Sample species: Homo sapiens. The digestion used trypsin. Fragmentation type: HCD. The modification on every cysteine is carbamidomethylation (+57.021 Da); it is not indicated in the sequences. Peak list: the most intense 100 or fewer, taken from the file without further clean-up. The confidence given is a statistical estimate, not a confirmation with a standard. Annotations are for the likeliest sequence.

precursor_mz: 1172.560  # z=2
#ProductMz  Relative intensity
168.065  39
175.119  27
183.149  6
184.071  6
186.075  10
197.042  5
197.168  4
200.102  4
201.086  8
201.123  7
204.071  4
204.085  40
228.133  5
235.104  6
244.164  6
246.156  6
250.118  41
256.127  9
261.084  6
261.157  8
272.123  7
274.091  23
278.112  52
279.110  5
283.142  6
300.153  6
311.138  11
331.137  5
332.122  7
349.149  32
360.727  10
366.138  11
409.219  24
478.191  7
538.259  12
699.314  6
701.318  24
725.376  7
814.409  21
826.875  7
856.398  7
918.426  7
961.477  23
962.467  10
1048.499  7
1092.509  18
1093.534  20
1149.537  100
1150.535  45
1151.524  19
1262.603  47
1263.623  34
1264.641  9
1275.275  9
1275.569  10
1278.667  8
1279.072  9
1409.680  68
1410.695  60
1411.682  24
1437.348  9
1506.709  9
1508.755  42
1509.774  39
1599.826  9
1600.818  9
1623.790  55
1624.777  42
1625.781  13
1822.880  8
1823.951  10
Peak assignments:
- 175.119: y1+
- 246.156: y2+
- 409.219: y3+
- 538.259: y4+
- 701.318: y5+
- 814.409: y6+
- 961.477: y7+
- 1092.509: y8+
- 1149.537: y9+
- 1409.680: y11+
- 1508.755: y12+
- 1623.790: y13+
- 1093.534: y18++
- 201.086: internal AE
- 261.157: internal FL
- 272.123: internal AEA
- 1150.535: y9+ M+1
- 1410.695: y11+ M+1
Best hit: [Carbamyl]-NYAEAKDVFLGMFLYEYAR with an M+1 precursor (0.85)
PTMs: carbamylation on the N-terminus; Explained intensity: 44%; Protein: Albumin (ALB, P02768); Order not fixed by the main ion series: Y2-K6, F9-L10